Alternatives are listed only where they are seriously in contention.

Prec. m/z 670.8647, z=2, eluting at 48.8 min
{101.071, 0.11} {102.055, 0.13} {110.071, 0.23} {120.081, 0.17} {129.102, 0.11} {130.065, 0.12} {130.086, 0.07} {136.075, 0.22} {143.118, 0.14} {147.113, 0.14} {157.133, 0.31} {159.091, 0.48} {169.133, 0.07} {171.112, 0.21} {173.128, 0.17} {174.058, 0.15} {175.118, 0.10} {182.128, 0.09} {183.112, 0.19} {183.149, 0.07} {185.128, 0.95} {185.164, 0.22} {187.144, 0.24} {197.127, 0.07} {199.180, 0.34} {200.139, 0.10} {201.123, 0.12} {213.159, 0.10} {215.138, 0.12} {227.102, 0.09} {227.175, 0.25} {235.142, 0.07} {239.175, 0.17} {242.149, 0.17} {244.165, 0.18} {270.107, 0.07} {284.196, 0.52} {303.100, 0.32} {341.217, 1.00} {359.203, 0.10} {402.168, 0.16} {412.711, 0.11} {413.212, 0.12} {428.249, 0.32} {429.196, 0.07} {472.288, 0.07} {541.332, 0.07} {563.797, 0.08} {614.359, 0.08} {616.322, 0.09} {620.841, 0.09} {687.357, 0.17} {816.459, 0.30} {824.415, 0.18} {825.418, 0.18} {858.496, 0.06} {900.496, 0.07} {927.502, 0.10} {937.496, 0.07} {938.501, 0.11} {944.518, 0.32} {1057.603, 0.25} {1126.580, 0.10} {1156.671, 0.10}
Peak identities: y1+ (175.12), y3+ (359.20), y4+ (472.29), y7+ (900.50), y9+ (1126.58), y9++ (563.80), b2+ (215.14), b2-H2O+ (197.13), a2+ (187.14), a3+ (284.20), immonium E (102.06), immonium W (159.09)
Possible identities:
1. TIPEEWLLPSR (70%)
2. something else (30%)
Observed mass: 1339.715 Da

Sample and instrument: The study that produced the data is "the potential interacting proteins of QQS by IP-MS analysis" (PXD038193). Sample organism: Arabidopsis thaliana. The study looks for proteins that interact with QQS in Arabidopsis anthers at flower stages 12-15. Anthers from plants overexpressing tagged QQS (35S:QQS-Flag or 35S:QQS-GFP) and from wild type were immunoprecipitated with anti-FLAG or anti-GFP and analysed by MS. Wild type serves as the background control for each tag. Sample details: material: anthers; time: flower stage 12-15; genotype: wild type; extract: anti-FLAG immunoprecipitation. The proteins underwent trypsin digestion. Note that the data were acquired on LTQ with HCD fragmentation.